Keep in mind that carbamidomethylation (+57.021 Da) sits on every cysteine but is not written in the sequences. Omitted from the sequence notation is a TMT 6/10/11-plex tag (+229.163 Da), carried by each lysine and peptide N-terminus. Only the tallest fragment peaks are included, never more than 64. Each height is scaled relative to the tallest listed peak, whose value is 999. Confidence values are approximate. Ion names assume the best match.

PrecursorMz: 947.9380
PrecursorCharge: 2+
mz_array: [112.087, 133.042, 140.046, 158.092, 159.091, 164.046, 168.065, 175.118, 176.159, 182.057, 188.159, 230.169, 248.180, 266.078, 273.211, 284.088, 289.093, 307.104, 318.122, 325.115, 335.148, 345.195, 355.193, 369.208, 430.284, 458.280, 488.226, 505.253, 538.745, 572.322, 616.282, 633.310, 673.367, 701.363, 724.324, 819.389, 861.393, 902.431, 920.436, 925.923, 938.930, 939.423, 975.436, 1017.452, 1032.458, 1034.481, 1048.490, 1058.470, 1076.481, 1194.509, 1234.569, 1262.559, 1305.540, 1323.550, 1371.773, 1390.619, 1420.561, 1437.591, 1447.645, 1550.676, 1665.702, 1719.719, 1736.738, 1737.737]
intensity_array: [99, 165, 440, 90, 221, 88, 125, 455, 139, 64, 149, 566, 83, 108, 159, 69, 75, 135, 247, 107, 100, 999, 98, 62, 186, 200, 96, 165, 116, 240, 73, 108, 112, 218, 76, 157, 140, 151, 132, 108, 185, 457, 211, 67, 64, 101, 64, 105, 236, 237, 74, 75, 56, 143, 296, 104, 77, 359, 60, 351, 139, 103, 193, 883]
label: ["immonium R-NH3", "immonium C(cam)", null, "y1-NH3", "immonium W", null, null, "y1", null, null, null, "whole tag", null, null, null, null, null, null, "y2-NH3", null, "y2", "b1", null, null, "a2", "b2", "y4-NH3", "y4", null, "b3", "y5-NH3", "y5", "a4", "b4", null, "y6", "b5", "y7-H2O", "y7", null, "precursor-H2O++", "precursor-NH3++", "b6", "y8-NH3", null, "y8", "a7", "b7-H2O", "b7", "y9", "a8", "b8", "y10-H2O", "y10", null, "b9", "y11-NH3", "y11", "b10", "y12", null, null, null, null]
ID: DINECNTWQGLCR [high]
Modifications: only the fixed ones; Calculated monoisotopic mass: 1893.8665 Da; Matched intensity: 67%; Cleavages seen: 12 of 12; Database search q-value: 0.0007; Termini: one end was not made by the enzyme; Residues the ladder does not order: none

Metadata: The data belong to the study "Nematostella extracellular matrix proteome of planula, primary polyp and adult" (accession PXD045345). Sample source (organism): Nematostella vectensis. The sample: material: decellularized mesoglea (extracellular matrix). Proteolysis: trypsin. Instrument used: Q Exactive.